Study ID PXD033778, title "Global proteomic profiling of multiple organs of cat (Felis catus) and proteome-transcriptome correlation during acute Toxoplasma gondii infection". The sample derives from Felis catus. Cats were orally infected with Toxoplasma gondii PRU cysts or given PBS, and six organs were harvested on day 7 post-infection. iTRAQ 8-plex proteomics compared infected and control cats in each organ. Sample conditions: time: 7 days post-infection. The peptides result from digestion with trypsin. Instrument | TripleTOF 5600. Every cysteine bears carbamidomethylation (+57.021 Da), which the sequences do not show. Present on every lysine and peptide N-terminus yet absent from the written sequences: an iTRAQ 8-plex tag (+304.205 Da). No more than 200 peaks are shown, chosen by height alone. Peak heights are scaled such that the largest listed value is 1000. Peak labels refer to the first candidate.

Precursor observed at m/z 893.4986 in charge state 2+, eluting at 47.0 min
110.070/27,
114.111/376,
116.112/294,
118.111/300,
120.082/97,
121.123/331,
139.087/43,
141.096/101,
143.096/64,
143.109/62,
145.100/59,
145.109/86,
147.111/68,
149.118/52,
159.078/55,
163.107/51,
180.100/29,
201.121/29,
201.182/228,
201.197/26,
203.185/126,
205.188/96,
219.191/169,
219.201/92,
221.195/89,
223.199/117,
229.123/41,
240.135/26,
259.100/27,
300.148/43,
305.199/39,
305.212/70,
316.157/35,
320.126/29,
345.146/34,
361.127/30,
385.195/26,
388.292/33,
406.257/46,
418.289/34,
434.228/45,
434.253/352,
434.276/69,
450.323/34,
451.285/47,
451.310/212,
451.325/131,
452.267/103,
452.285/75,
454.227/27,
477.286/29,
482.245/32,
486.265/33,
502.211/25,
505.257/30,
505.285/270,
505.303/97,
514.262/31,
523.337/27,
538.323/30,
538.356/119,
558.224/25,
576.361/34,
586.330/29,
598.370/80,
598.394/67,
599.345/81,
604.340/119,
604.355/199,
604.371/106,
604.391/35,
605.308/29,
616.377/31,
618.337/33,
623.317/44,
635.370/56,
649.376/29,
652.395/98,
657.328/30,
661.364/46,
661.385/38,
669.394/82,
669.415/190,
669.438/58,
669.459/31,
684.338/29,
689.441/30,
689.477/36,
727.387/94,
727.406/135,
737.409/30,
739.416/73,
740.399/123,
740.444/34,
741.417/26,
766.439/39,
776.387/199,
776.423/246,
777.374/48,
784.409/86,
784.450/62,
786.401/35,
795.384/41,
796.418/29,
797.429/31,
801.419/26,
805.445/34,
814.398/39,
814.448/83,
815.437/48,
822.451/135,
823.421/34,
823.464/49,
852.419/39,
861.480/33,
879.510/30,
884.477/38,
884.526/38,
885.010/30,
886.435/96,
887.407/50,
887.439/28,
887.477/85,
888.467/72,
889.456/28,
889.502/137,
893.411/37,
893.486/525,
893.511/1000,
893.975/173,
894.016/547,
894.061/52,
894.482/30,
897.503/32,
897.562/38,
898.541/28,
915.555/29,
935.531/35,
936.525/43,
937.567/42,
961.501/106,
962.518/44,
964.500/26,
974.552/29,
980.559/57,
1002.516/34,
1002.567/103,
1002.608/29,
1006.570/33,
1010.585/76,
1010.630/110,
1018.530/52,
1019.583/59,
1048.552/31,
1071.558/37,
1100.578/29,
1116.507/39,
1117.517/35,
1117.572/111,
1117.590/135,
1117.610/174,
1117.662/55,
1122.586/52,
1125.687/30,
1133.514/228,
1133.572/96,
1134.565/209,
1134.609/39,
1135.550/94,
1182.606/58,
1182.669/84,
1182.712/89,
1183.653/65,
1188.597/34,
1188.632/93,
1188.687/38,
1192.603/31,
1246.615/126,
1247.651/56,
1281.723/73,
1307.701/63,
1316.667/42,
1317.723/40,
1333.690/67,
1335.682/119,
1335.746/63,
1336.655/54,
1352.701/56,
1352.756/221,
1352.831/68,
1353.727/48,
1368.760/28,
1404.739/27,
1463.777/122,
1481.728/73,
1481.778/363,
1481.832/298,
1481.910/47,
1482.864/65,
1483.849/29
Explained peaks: y1 at 451.325 | y2 at 598.394 | y3 at 669.415 | y4 at 784.450 | y6 at 1010.630 | y8 at 1182.669 | y9 at 1281.723 | y10 at 1352.756 | b1 at 434.253 | b2 at 505.285 | b3 at 604.355 | b4 at 661.385 | b5 at 776.423 | b6 at 889.502 | b7 at 1002.567 | b8 at 1117.610 | b9 at 1188.632 | b10 at 1335.682 | y3-NH3 at 652.395 | y4-H2O at 766.439 | y5-H2O at 879.510 | y10-NH3 at 1335.746 | a1 at 406.257 | a3 at 576.361 | precursor-NH3(2+) at 885.010 | precursor(2+) at 893.511 | intact tag at 305.212 | reporter at 114.111 | reporter at 116.112 | reporter at 118.111 | reporter at 121.123 | precursor(2+) 13C at 894.016
Best match: EAVGDLLDAFK
How sure: fairly confident
Explained intensity: 35%
Bond coverage: 10 of 10
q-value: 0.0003
Neutral mass: 1784.983 Da